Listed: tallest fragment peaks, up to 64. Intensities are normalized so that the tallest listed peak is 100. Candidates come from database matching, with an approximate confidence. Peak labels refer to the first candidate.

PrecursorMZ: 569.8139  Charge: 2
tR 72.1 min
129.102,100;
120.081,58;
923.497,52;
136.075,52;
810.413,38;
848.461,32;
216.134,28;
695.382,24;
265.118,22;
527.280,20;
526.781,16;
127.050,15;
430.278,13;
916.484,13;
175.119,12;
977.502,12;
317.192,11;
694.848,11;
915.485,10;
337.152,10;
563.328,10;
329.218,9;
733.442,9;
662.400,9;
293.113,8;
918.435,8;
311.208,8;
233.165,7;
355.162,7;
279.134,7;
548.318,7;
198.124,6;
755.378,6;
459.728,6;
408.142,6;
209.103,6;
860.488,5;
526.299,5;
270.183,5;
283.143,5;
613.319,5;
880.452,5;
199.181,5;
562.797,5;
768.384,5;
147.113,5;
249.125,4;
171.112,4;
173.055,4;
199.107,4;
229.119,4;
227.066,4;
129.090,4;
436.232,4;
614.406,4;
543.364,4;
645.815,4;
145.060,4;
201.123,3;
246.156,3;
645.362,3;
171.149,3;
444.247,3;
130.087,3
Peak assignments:
- 279.134: y2
- 548.318: y4
- 695.382: y5
- 810.413: y6
- 923.497: y7
- 526.299: y8++
- 216.134: b2
- 329.218: b3
- 444.247: b4
- 860.488: b7
- 198.124: b2-H2O
- 199.107: b2-NH3
- 311.208: b3-H2O
- 120.081: immonium F
- 136.075: immonium Y
Suggested sequence: SKLDFLRPY
Conf.: high
Modifications: none; Calculated mass: 1137.6182 Da; Matched intensity: 39%; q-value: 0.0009; Organism: Cricetulus griseus

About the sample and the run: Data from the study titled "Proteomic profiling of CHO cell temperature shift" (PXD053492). Biological source: Cricetulus griseus. Conditions of this sample: strain: CHO-K1 (monoclonal antibody producing); material: cells; medium: SFM-II; treatment: 37 °C (no shift). Digestion protease: trypsin. The spectra come from Orbitrap Eclipse, and fragmentation was by HCD.